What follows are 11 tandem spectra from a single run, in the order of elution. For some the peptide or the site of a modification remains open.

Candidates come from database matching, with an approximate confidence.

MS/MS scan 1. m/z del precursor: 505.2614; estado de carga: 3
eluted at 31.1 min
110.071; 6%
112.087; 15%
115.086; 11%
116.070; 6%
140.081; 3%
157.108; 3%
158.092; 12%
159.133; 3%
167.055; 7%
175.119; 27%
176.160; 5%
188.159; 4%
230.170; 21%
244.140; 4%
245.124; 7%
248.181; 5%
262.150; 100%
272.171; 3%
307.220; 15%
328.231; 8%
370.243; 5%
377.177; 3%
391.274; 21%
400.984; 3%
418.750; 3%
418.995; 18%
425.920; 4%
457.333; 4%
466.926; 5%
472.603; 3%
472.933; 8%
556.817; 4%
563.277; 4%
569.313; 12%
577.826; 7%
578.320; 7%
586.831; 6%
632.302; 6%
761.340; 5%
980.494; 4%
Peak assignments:
| m/z | ion |
|---|---|
| 175.119 | y1 |
| 262.150 | y2 |
| 377.177 | y3 |
| 563.277 | y5 |
| 328.231 | b3^2+ |
| 157.108 | y1-H2O |
| 158.092 | y1-NH3 |
| 244.140 | y2-H2O |
| 245.124 | y2-NH3 |
| 632.302 | y6-H3PO4 |
| 761.340 | y7-H3PO4 |
| 577.826 | b8-H3PO4^2+ |
| 472.603 | precursor-H3PO4^3+ |
| 112.087 | Imm-R-NH3 |
| 230.170 | cleaved tag |
Putative IDs:
1. (+229.16)-LRRES(+79.97)SVDSR - 0.90
2. (+229.16)-LRRESS(+79.97)VDSR - 0.05
Modified residues: a TMT 6/10/11-plex tag on the N-terminus and phosphorylation on S5 | Precursor mass error: +0.7 ppm | Intensity explained: 57% | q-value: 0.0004

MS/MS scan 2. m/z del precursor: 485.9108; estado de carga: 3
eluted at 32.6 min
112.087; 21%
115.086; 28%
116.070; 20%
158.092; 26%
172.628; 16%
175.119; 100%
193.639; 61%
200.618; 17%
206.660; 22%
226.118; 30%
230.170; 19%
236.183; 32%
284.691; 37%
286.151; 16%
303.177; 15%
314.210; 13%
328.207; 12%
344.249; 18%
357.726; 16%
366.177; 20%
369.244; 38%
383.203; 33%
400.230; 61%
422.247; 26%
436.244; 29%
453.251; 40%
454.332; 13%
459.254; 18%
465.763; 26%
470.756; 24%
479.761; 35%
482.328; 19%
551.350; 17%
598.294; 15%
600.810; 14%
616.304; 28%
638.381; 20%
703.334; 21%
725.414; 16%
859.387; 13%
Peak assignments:
| m/z | ion |
|---|---|
| 175.119 | y1 |
| 303.177 | y2 |
| 400.230 | y3 |
| 200.618 | y3^2+ |
| 616.304 | y5 |
| 703.334 | y6 |
| 193.639 | b1^2+ |
| 158.092 | y1-NH3 |
| 286.151 | y2-NH3 |
| 383.203 | y3-NH3 |
| 598.294 | y5-H2O |
| 859.387 | y8-H3PO4 |
| 482.328 | b2-NH3 |
| 284.691 | b3-H3PO4^2+ |
| 328.207 | b4-H3PO4^2+ |
| 436.244 | b6-H3PO4^2+ |
| 479.761 | b7-H3PO4^2+ |
| 453.251 | precursor-H3PO4^3+ |
| 226.118 | int(PQ) |
| 112.087 | Imm-R-NH3 |
| 230.170 | cleaved tag |
Putative IDs:
1. (+229.16)-RLS(+79.97)SSESPQR - 0.85
2. (+229.16)-RLSS(+79.97)SESPQR - 0.10
Modified residues: a TMT 6/10/11-plex tag on the N-terminus and phosphorylation on S3 | Precursor mass error: +1.7 ppm | Intensity explained: 62%

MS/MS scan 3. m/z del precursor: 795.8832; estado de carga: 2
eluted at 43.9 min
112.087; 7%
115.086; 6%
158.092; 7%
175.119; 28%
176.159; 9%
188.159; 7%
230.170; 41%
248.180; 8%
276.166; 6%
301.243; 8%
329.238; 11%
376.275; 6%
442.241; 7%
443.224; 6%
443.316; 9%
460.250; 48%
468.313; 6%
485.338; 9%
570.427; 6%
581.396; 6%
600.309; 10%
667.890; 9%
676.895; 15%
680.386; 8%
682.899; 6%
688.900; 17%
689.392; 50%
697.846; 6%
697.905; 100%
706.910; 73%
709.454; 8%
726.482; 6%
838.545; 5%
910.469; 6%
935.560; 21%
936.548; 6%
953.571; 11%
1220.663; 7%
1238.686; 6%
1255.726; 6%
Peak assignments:
| m/z | ion |
|---|---|
| 175.119 | y1 |
| 276.166 | y2 |
| 460.250 | y4 |
| 329.238 | b1 |
| 485.338 | b2 |
| 726.482 | b4 |
| 158.092 | y1-NH3 |
| 442.241 | y4-H2O |
| 443.224 | y4-NH3 |
| 600.309 | y6-H3PO4 |
| 468.313 | b2-NH3 |
| 581.396 | b3-NH3 |
| 709.454 | b4-NH3 |
| 301.243 | a1 |
| 570.427 | a3 |
| 112.087 | Imm-R-NH3 |
| 230.170 | cleaved tag |
Putative IDs:
1. (+229.16)-VRLQS(+79.97)AS(+79.97)PSTR - 0.95
Modified residues: a TMT 6/10/11-plex tag on the N-terminus, phosphorylation on S5 and phosphorylation on S7 | Precursor mass error: -0.8 ppm | Intensity explained: 36%

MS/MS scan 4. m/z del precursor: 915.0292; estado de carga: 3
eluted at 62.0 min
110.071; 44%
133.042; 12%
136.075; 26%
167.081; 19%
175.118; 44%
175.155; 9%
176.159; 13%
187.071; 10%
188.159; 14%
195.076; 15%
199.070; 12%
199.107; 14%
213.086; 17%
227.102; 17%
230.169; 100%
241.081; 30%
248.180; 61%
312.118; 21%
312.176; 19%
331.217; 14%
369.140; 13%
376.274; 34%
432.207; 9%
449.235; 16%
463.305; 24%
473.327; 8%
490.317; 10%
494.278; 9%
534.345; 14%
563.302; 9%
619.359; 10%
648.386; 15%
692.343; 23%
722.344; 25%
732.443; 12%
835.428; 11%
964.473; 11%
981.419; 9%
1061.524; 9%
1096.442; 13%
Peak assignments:
| m/z | ion |
|---|---|
| 175.118 | y1 |
| 312.176 | y2 |
| 449.235 | y3 |
| 722.344 | y5 |
| 835.428 | y6 |
| 964.473 | y7 |
| 1061.524 | y8 |
| 331.217 | b1 |
| 494.278 | b2 |
| 432.207 | y3-NH3 |
| 563.302 | b3-H3PO4 |
| 692.343 | b4-H3PO4 |
| 981.419 | b6-H3PO4 |
| 1096.442 | b7-H3PO4 |
| 110.071 | Imm-H |
| 133.042 | Imm-C(cam) |
| 136.075 | Imm-Y |
| 230.169 | cleaved tag |
Putative IDs:
1. (+229.16)-TYS(+79.97)EC(+57.02)EDGTYS(+79.97)PEISWHHR - 0.60
2. (+229.16)-TYS(+79.97)EC(+57.02)EDGTY(+79.97)SPEISWHHR - 0.25
3. (+229.16)-TYS(+79.97)EC(+57.02)EDGT(+79.97)YSPEISWHHR - 0.15

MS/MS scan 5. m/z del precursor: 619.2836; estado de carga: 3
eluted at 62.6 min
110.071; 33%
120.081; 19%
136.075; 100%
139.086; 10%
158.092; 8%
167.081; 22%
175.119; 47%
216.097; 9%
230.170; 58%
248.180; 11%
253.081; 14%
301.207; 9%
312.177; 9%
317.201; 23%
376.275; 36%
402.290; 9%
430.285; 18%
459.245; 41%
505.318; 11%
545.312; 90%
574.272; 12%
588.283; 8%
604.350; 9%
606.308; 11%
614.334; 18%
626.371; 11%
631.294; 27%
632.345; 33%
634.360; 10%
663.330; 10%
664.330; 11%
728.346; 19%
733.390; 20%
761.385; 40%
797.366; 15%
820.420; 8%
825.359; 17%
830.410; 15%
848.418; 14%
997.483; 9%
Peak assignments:
| m/z | ion |
|---|---|
| 175.119 | y1 |
| 312.177 | y2 |
| 459.245 | y3 |
| 574.272 | y4 |
| 631.294 | y5 |
| 728.346 | y6 |
| 317.201 | b1 |
| 430.285 | b2 |
| 545.312 | b3 |
| 632.345 | b4 |
| 761.385 | b5 |
| 848.418 | b6 |
| 158.092 | y1-NH3 |
| 797.366 | y7-H3PO4 |
| 997.483 | y9-H3PO4 |
| 614.334 | b4-H2O |
| 830.410 | b6-H2O |
| 402.290 | a2 |
| 604.350 | a4 |
| 733.390 | a5 |
| 820.420 | a6 |
| 110.071 | Imm-H |
| 120.081 | Imm-F |
| 230.170 | cleaved tag |
Putative IDs:
1. (+229.16)-SLDSESIS(+79.97)PGDFHR - 0.99
Modified residues: a TMT 6/10/11-plex tag on the N-terminus and phosphorylation on S8 | Precursor mass error: -3.4 ppm | Intensity explained: 66% | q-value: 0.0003

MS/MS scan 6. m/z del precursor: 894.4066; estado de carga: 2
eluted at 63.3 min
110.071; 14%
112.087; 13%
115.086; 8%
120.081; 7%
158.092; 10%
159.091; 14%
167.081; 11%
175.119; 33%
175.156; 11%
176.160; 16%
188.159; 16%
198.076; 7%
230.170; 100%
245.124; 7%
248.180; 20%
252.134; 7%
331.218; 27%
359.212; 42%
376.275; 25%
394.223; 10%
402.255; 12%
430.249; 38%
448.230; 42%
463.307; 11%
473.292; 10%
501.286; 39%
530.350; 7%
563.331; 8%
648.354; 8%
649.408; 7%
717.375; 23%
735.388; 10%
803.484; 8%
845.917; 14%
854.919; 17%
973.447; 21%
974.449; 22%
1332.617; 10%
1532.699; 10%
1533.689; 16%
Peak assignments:
| m/z | ion |
|---|---|
| 175.119 | y1 |
| 448.230 | y3 |
| 973.447 | y8 |
| 359.212 | b1 |
| 430.249 | b2 |
| 501.286 | b3 |
| 648.354 | b4 |
| 158.092 | y1-NH3 |
| 245.124 | y2-NH3 |
| 717.375 | b5-H3PO4 |
| 331.218 | a1 |
| 402.255 | a2 |
| 473.292 | a3 |
| 112.087 | Imm-R-NH3 |
| 120.081 | Imm-F |
| 159.091 | Imm-W |
| 230.170 | cleaved tag |
| 974.449 | y8 iso1 |
Putative IDs:
1. (+229.16)-EAAFS(+79.97)PGQQDWSR - 0.90
Modified residues: a TMT 6/10/11-plex tag on the N-terminus and phosphorylation on S5 | Precursor mass error: +6.0 ppm | Intensity explained: 64% | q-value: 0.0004

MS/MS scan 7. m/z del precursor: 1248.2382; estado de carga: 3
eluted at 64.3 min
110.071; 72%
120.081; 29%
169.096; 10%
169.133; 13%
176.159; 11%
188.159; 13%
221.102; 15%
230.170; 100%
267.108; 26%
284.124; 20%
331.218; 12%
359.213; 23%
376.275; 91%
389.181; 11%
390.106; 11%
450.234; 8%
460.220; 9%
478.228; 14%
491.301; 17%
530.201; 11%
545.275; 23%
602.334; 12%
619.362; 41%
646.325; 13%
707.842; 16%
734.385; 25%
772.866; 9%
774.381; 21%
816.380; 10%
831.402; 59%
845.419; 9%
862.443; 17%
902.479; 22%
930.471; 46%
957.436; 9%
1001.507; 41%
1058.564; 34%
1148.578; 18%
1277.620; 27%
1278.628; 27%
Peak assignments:
| m/z | ion |
|---|---|
| 376.275 | y1 |
| 491.301 | y2 |
| 619.362 | y3 |
| 734.385 | y4 |
| 862.443 | y5 |
| 1058.564 | y7 |
| 359.213 | b1 |
| 545.275 | b3 |
| 646.325 | b4 |
| 774.381 | b5 |
| 831.402 | b6 |
| 930.471 | b7 |
| 1001.507 | b8 |
| 1148.578 | b9 |
| 1277.620 | b10 |
| 707.842 | b11^2+ |
| 957.436 | b16^2+ |
| 602.334 | y3-NH3 |
| 845.419 | y5-NH3 |
| 331.218 | a1 |
| 902.479 | a7 |
| 169.096 | int(PA) |
| 267.108 | int(EH) |
| 284.124 | int(PAD) |
| 110.071 | Imm-H |
| 120.081 | Imm-F |
| 230.170 | cleaved tag |
| 1278.628 | b10 iso1 |
Putative IDs:
1. (+229.16)-EGETQGVAFEHESPADFQNSQS(+79.97)PVQDQDK(+229.16) - 0.80
2. (+229.16)-EGETQGVAFEHESPADFQNS(+79.97)QSPVQDQDK(+229.16) - 0.10
3. (+229.16)-EGETQGVAFEHES(+79.97)PADFQNSQSPVQDQDK(+229.16) - 0.05

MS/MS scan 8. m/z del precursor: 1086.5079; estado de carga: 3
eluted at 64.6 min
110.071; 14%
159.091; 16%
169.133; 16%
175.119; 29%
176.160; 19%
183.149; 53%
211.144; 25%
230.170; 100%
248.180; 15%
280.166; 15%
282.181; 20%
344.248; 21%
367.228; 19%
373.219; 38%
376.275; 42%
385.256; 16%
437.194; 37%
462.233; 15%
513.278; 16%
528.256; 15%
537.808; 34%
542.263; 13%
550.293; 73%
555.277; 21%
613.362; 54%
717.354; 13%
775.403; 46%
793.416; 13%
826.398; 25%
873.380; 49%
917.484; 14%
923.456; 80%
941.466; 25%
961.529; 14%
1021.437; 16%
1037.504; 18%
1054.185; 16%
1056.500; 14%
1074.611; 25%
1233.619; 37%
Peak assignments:
| m/z | ion |
|---|---|
| 376.275 | y1 |
| 961.529 | y6 |
| 1074.611 | y7 |
| 537.808 | y7^2+ |
| 613.362 | b4-H3PO4 |
| 1021.437 | b7-NH3 |
| 528.256 | b8-H3PO4^2+ |
| 159.091 | Imm-W |
| 230.170 | cleaved tag |
Putative IDs:
1. (+229.16)-RSAS(+79.97)PDDDLGSSNWEAADLGNEERK(+229.16) - 0.50
2. (+229.16)-RS(+79.97)ASPDDDLGSSNWEAADLGNEERK(+229.16) - 0.05

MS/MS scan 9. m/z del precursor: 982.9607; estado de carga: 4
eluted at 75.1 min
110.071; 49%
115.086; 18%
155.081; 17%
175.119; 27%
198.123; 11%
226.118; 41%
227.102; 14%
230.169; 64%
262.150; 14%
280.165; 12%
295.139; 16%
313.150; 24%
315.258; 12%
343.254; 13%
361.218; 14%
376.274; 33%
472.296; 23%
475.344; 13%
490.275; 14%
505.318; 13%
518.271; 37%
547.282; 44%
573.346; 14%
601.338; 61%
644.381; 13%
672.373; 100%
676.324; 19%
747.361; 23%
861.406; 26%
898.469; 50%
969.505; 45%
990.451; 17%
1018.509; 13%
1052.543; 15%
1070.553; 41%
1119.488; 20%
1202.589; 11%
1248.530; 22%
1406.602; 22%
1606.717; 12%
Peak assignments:
| m/z | ion |
|---|---|
| 175.119 | y1 |
| 262.150 | y2 |
| 361.218 | y3 |
| 547.282 | y5 |
| 676.324 | y6 |
| 747.361 | y7 |
| 861.406 | y8 |
| 990.451 | y9 |
| 1119.488 | y10 |
| 1248.530 | y11 |
| 1406.602 | y13 |
| 1606.717 | y15 |
| 343.254 | b1 |
| 472.296 | b2 |
| 601.338 | b3 |
| 672.373 | b4 |
| 898.469 | b6 |
| 969.505 | b7 |
| 1070.553 | b8 |
| 1052.543 | b8-H2O |
| 315.258 | a1 |
| 573.346 | a3 |
| 644.381 | a4 |
| 155.081 | int(PG) |
| 198.123 | int(PQ-CO) |
| 226.118 | int(PQ) |
| 227.102 | int(PE) |
| 295.139 | int(QPS-H2O) |
| 313.150 | int(QPS) |
| 230.169 | cleaved tag |
Putative IDs:
1. (+229.16)-IEEAPEATPQPSQPGPSS(+79.97)PISLSAEEENAEGEVSR - 0.60
2. (+229.16)-IEEAPEATPQPS(+79.97)QPGPSSPISLSAEEENAEGEVSR - 0.20
3. (+229.16)-IEEAPEATPQPSQPGPS(+79.97)SPISLSAEEENAEGEVSR - 0.15

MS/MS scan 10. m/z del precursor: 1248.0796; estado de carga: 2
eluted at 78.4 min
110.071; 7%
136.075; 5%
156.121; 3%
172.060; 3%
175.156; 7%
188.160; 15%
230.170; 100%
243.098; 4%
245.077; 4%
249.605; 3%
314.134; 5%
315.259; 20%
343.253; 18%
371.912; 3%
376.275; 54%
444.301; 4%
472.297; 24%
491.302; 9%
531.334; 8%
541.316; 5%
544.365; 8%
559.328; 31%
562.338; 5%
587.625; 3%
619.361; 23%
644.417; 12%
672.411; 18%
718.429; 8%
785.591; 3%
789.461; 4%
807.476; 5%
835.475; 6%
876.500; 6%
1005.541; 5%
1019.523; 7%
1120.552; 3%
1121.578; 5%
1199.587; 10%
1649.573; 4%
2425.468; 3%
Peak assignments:
| m/z | ion |
|---|---|
| 376.275 | y1 |
| 491.302 | y2 |
| 562.338 | y3 |
| 619.361 | y4 |
| 718.429 | y5 |
| 789.461 | y6 |
| 876.500 | y7 |
| 1005.541 | y8 |
| 343.253 | b1 |
| 472.297 | b2 |
| 559.328 | b3 |
| 672.411 | b4 |
| 835.475 | b5 |
| 541.316 | b3-H2O |
| 1019.523 | b7-H3PO4 |
| 315.259 | a1 |
| 444.301 | a2 |
| 531.334 | a3 |
| 644.417 | a4 |
| 807.476 | a5 |
| 245.077 | int(DE) |
| 136.075 | Imm-Y |
| 230.170 | cleaved tag |
Putative IDs:
1. (+229.16)-LESLYS(+79.97)DEEDESAVGADK(+229.16) - 0.99
Modified residues: a TMT 6/10/11-plex tag on the N-terminus, phosphorylation on S6 and a TMT 6/10/11-plex tag on K18 | Precursor mass error: +1.6 ppm | Intensity explained: 81% | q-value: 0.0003

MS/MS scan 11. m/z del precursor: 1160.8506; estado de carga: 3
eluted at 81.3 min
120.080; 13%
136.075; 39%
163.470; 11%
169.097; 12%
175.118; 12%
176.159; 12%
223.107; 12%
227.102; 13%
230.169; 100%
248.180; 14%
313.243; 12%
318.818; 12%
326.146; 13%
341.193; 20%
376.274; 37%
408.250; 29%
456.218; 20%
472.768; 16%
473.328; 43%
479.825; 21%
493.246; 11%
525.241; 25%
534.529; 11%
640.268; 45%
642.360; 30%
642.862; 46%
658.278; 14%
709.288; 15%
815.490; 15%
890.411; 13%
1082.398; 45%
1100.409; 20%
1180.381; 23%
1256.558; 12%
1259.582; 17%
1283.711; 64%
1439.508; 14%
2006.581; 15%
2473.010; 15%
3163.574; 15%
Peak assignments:
| m/z | ion |
|---|---|
| 376.274 | y1 |
| 473.328 | y2 |
| 815.490 | y5 |
| 408.250 | y5^2+ |
| 472.768 | y6^2+ |
| 1283.711 | y9 |
| 642.360 | y9^2+ |
| 341.193 | b3 |
| 456.218 | b4 |
| 658.278 | b6 |
| 525.241 | b5-H2O |
| 640.268 | b6-H2O |
| 1100.409 | b10-H3PO4 |
| 1180.381 | b10-H2O |
| 227.102 | int(EP) |
| 136.075 | Imm-Y |
| 230.169 | cleaved tag |
| 642.862 | y9^2+ iso1 |
Putative IDs:
1. (+42.01)-AARDSDS(+79.97)EEDLVS(+79.97)YGTGLEPLEEGERPK(+229.16) - 0.40
2. (+42.01)-AARDSDS(+79.97)EEDLVSYGT(+79.97)GLEPLEEGERPK(+229.16) - 0.20
3. (+42.01)-AARDSDS(+79.97)EEDLVSY(+79.97)GTGLEPLEEGERPK(+229.16) - 0.15

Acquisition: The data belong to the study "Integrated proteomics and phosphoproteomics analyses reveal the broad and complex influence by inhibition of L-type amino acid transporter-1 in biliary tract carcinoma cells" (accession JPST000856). The analysed material came from Homo sapiens. Protein digestion was performed with trypsin. These spectra were measured on Q Exactive.